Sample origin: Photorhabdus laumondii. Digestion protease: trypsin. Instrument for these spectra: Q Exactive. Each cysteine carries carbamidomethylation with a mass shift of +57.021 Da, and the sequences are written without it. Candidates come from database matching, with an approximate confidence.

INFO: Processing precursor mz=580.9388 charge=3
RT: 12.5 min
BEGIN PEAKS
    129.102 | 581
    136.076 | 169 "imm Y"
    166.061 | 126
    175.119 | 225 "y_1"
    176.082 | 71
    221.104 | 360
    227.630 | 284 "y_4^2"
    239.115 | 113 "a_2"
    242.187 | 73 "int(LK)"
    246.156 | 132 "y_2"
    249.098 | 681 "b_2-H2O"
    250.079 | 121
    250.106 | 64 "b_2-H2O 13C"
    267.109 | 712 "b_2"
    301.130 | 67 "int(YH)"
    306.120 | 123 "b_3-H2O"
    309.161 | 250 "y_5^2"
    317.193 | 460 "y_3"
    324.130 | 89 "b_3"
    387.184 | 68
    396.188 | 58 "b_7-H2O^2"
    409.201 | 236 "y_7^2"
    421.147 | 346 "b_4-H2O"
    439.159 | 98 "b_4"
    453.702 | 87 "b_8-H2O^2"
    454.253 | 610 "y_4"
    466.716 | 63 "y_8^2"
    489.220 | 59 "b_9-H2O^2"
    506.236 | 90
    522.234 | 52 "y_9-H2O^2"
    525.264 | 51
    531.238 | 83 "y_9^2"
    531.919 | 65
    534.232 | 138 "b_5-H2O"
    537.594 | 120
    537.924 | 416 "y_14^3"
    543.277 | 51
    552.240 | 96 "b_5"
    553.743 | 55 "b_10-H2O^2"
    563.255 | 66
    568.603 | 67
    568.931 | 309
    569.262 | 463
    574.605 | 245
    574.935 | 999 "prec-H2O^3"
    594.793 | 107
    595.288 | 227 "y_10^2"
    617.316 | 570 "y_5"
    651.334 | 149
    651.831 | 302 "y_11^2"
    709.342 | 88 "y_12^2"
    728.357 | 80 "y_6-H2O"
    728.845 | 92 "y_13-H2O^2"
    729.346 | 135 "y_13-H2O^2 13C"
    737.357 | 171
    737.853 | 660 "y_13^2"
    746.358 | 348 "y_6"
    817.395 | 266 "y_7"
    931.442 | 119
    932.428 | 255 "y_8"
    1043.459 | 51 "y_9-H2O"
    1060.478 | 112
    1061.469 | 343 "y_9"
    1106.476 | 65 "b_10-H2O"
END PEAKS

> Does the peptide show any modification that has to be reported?
Yes, report deamidation on N8.

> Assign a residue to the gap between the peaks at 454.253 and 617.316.
With a residue mass of 163.063, tyrosine (Y) matches the gap of 163.063.

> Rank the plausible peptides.
EHGDLKEN[Deamidated]AEYHAAR
Certainty: very high, 99%